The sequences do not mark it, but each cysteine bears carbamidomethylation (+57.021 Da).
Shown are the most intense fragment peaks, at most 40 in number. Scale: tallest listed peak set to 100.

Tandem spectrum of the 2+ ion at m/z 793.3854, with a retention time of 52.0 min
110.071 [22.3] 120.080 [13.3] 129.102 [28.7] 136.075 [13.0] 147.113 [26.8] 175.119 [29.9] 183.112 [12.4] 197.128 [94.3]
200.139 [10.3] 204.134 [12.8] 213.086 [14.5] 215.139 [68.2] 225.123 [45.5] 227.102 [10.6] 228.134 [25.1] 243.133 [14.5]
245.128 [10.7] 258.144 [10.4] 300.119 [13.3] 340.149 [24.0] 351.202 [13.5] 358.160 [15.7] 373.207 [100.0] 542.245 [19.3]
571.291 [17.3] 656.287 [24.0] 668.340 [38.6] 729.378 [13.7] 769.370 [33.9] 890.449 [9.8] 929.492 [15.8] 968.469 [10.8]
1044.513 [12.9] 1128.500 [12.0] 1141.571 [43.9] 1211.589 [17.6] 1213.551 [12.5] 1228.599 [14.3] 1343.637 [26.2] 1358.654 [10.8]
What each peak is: {"y1 +K": 147.11, "y3 +PE": 373.21, "y6 +ENI": 729.38, "y8 +SL": 929.49, "y9 +D": 1044.51, "y10 +P": 1141.57, "y10++": 571.29, "y11 +S": 1228.60, "y12 +D": 1343.64, "b2 +[Acetyl]-SI": 243.13, "b3 +D": 358.16, "b5 +SP": 542.25, "b11": 1213.55, "y1-H2O": 129.10, "y2-H2O": 258.14, "y11-NH3": 1211.59, "b2-H2O": 225.12, "b3-H2O": 340.15, "a2": 215.14, "internal-NI-CO": 200.14, "internal-PD": 213.09, "internal-PE": 227.10, "internal-NI": 228.13, "internal-DSP": 300.12, "internal-PDSLEN": 656.29}
Possible peptides:
- [Acetyl]-SIDSPDSLENIPEK	0.99
Modifications: acetylation on the N-terminus | Elemental formula: C67H108N16O28 | Monoisotopic mass: 1584.7519 Da | Error: +2.7 ppm | Intensity explained: 65%

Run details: The sample originates from Homo sapiens. The peptide ions were fragmented by HCD.